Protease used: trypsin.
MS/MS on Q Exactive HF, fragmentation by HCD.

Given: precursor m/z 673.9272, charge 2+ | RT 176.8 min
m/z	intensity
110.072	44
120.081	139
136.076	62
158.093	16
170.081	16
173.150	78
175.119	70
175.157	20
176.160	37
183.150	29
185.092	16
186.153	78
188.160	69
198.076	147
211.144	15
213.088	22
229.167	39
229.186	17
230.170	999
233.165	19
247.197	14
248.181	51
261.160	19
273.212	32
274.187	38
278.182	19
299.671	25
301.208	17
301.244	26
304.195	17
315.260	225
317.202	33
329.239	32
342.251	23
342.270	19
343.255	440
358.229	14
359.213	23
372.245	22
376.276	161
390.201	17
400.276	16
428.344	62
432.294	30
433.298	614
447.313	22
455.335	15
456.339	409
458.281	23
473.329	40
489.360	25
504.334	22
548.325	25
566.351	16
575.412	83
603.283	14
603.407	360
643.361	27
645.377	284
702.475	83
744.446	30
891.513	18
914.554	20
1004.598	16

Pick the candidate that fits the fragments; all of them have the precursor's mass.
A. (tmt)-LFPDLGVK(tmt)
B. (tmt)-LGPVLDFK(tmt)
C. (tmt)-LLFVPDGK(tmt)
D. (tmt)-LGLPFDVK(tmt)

The answer is (tmt)-LLFVPDGK(tmt), option C.

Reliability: 99%
What each peak is:
  376.276 y1 +K(tmt)
  433.298 y2 +G
  548.325 y3 +D
  645.377 y4 +P
  744.446 y5 +V
  891.513 y6 +F
  1004.598 y7 +L
  343.255 b1 +(tmt)-L
  456.339 b2 +L
  603.407 b3 +F
  702.475 b4 +V
  914.554 b6 +PD
  315.260 a1
  428.344 a2
  575.412 a3
  185.092 int. PD-CO
  213.088 int. PD
  233.165 int. LF-CO
  261.160 int. LF
  120.081 imm. F
  230.170 tag ion